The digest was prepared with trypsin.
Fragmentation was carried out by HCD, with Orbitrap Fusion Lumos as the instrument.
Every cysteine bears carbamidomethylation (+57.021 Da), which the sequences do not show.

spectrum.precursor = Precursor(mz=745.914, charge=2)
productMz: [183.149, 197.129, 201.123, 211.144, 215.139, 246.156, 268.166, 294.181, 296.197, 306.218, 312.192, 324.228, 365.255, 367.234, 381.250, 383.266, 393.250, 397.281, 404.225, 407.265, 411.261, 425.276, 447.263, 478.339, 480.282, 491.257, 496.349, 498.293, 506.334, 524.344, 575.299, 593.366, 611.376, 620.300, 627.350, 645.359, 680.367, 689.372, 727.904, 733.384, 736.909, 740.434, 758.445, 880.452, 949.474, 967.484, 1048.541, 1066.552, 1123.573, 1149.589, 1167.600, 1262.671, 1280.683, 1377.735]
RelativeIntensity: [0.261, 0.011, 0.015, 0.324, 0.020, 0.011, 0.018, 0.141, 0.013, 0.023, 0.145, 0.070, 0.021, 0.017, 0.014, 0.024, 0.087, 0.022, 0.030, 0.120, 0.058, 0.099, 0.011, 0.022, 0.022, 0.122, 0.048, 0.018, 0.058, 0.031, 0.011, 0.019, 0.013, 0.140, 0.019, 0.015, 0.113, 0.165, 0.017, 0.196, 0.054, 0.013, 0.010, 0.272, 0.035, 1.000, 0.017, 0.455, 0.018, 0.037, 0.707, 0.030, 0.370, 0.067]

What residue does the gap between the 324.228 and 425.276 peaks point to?
Between the peaks lies a gap of 101.048, matching threonine (T), for which the residue mass is 101.048.

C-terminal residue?
R = arginine.

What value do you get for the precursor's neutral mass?
Evaluating 2 × (m/z − 1.00728) gives 1489.813 Da.

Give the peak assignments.
246.156,y2 +AR
404.225,y4 +GT
491.257,y5 +S
620.300,y6 +E
733.384,y7 +L
880.452,y8 +F
967.484,y9 +S
1066.552,y10 +V
1167.600,y11 +T
1280.683,y12 +L
1377.735,y13 +P
689.372,y13 2+
211.144,b2 +LP
324.228,b3 +L
425.276,b4 +T
524.344,b5 +V
611.376,b6 +S
758.445,b7 +F
949.474,y9-H2O
1048.541,y10-H2O
1149.589,y11-H2O
575.299,y11-H2O 2+
1262.671,y12-H2O
680.367,y13-H2O 2+
306.218,b3-H2O
407.265,b4-H2O
506.334,b5-H2O
593.366,b6-H2O
740.434,b7-H2O
183.149,a2
397.281,a4
496.349,a5
736.909,parent-H2O 2+
197.129,LT-H2O internal
201.123,TV internal
215.139,LT internal
294.181,PLT-H2O internal
312.192,PLT internal
411.261,PLTV internal
447.263,VSFL internal
498.293,PLTVS internal
645.359,PLTVSF internal

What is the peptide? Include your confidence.
LPLTVSFLESGTAR, probability 0.99

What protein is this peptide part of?
alpha-glucosidase (CTHT_0064960, G0SG42, Chaetomium thermophilum), residues 96 to 109.